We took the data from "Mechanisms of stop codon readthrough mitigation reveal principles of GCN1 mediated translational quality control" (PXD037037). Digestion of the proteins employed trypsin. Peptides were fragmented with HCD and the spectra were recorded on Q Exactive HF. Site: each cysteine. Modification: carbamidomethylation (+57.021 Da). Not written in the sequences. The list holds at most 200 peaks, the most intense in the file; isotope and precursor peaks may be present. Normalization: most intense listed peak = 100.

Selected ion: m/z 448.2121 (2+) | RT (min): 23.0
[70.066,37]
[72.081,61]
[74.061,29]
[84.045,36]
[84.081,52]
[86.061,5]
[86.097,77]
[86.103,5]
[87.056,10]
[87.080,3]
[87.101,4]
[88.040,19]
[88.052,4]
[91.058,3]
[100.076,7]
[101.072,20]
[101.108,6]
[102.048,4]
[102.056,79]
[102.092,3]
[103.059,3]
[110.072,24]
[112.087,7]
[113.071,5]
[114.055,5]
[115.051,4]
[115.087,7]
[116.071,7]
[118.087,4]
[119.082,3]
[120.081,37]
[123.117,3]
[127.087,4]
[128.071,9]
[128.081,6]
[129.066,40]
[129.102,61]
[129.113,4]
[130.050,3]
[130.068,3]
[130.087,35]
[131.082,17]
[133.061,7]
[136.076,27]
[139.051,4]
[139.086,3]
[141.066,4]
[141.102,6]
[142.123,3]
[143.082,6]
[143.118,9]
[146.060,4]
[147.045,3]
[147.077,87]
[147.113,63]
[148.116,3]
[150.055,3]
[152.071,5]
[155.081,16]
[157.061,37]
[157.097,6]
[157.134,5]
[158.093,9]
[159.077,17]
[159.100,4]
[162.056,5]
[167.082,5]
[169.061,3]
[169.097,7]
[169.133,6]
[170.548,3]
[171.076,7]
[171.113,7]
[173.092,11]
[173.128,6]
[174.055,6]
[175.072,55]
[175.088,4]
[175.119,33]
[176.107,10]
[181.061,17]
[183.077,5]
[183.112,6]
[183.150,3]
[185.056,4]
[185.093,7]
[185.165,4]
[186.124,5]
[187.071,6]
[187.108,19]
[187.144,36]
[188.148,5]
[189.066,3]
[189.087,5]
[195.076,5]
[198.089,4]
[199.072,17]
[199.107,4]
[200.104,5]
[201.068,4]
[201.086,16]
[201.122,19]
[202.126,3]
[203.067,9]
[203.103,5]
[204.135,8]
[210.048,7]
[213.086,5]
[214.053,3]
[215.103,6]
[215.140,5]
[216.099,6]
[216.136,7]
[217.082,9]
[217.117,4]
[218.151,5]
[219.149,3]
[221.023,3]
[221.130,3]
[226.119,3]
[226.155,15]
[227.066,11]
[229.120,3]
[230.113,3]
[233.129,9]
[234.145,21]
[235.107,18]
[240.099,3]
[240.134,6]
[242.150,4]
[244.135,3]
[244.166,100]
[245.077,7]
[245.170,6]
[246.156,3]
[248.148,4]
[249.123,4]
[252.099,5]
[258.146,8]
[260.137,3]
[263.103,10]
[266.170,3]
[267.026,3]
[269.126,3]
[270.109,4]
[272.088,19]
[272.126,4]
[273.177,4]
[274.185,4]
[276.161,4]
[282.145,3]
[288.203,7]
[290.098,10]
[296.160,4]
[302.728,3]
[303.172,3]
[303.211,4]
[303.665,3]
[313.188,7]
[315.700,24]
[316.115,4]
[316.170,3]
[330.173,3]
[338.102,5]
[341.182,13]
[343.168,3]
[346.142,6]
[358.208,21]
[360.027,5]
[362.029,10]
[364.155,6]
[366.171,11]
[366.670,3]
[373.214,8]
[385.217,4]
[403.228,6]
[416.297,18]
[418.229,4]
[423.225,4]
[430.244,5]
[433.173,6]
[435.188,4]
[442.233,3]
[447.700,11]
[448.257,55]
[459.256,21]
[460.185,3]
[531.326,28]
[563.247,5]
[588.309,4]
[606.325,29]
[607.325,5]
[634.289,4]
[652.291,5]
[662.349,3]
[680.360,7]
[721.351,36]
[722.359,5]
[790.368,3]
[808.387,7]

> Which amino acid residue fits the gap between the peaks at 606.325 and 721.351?
For a gap of 115.026, the match is aspartate (D), with residue mass 115.027.

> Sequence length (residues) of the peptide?
8 residues in total.

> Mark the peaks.
70.066 imm(P) | 74.061 imm(T) | 84.081 imm(K-NH3) | 87.056 imm(N) | 88.040 imm(D) | 101.108 imm(K) | 120.081 imm(F) | 129.102 y1-H2O | 130.087 y1-NH3 | 147.077 a2 | 147.113 y1 | 148.116 y1 iso1 | 157.061 b2-H2O | 175.072 b2 | 226.155 y2-H2O | 244.166 y2 | 245.170 y2 iso1 | 272.088 b3-H2O | 290.098 b3 | 303.665 y5(2+) | 341.182 y3-NH3 | 358.208 y3 | 442.233 y4-NH3 | 459.256 y4 | 588.309 y5-H2O | 606.325 y5 | 607.325 y5 iso1 | 721.351 y6 | 722.359 y6 iso1 | 790.368 y7-H2O | 808.387 y7

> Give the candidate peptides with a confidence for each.
#1 SSDFTNPK | very strong

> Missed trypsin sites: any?
Zero missed sites.

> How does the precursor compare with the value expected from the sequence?
By calculation the m/z is 448.2114, which means an error of +1.5 ppm.

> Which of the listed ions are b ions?
b2 and b3.

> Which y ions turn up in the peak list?
y1, y2, y3, y4, y5, y6 and y7.